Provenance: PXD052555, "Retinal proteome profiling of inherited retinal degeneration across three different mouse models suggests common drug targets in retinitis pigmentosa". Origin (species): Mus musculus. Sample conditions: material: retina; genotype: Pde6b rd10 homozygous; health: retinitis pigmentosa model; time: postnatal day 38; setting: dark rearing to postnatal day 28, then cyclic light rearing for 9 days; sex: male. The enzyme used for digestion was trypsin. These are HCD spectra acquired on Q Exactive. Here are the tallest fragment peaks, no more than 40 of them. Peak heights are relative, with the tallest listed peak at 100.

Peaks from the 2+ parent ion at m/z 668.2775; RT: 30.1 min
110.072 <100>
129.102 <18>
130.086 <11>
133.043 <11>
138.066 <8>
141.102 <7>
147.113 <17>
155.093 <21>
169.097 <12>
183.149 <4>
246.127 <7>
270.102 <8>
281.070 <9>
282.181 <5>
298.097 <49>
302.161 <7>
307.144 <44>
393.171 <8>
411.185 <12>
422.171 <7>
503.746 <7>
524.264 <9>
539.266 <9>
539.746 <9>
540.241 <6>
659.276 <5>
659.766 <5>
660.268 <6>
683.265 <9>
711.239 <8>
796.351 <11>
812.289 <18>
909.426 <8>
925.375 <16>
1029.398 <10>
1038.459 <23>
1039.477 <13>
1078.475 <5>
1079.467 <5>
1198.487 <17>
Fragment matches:
| m/z | ion |
|---|---|
| 147.11 | y(1) +K |
| 307.14 | y(2) +C(cam) |
| 422.17 | y(3) +D |
| 711.24 | y(5) +C(cam)E |
| 812.29 | y(6) +T |
| 925.38 | y(7) +L |
| 1038.46 | y(8) +L |
| 1198.49 | y(9) +C(cam) |
| 298.10 | b(2) +HC(cam) |
| 411.19 | b(3) +L |
| 524.26 | b(4) +L |
| 393.17 | b(6)++ +TC(cam) |
| 129.10 | y(1)-H2O |
| 130.09 | y(1)-NH3 |
| 270.10 | a(2) |
| 659.28 | parent-H2O++ |
| 659.77 | parent-NH3++ |
| 110.07 | imm. H |
| 133.04 | imm. C(cam) |
| 660.27 | parent-NH3++ iso1 |
What it could be:
* HC(cam)LLTC(cam)EDC(cam)K (prob. 0.99)
Mods: carbamidomethylation on C2, carbamidomethylation on C6 and carbamidomethylation on C9; Molecular formula: C52H86N16O19S3; Calculated mass: 1334.5417 Da; Precursor mass error: -1.0 ppm; Matched intensity: 69%; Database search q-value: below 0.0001; Protein: OCIA domain-containing protein 2 (Ociad2, Q9D8W7); Taxon: Mus musculus; Precursor neutral mass: 1334.540 Da; Order taken from the database: none